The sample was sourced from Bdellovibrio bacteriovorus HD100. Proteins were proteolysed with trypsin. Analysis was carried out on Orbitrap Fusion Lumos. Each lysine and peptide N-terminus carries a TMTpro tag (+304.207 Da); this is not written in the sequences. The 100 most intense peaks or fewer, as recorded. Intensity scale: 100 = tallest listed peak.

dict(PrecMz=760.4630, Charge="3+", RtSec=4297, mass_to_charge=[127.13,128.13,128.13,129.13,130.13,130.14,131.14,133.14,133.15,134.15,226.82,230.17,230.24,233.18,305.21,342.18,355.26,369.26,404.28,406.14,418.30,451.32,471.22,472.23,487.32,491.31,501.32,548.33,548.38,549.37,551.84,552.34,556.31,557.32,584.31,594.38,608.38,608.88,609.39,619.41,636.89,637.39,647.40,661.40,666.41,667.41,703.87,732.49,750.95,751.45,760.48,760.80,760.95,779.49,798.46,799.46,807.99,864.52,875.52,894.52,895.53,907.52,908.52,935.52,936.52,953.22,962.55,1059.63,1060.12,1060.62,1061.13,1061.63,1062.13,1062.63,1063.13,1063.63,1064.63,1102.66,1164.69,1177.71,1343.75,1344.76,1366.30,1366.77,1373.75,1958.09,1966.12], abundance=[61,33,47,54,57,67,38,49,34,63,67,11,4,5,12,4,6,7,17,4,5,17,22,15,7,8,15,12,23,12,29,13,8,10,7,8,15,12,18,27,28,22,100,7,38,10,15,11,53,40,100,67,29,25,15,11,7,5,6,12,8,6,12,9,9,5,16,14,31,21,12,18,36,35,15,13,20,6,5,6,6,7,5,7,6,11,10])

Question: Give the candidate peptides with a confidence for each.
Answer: KTYTIGLDLGGTK
Confidence: very high
Other possibilities: none close

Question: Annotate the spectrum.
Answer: reporter = 130.14, reporter = 134.15, reporter = 127.13, reporter = 130.13, reporter = 129.13, b8++ = 750.95, reporter = 133.14, reporter = 128.13, b8++ isotope = 751.45, reporter = 131.14, y4 = 666.41, reporter = 133.15, reporter = 128.13, b4++ = 551.84, b6++ = 636.89, y5 = 779.49, b6++ isotope = 637.39, y8 = 1064.63, y3 = 609.39, y1 = 451.32, b5++ = 608.38, b3++ = 501.32, b4++ isotope = 552.34, intact tag = 305.21, y6 = 894.52, b5++ isotope = 608.88, y4 isotope = 667.41, y6 isotope = 895.53, b1++ = 369.26, y9 = 1177.71, b11++ = 864.52

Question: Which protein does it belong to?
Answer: Glucokinase (glk, Q6MNM4), residues 4 to 16.

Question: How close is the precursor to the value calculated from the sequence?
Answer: The calculated value is m/z 760.4645, and the resulting error is -2.0 ppm.

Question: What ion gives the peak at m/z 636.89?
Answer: m/z: 636.89 | Ion: b6++ | Description: the first 6 residues (KTYTIG), charge 2+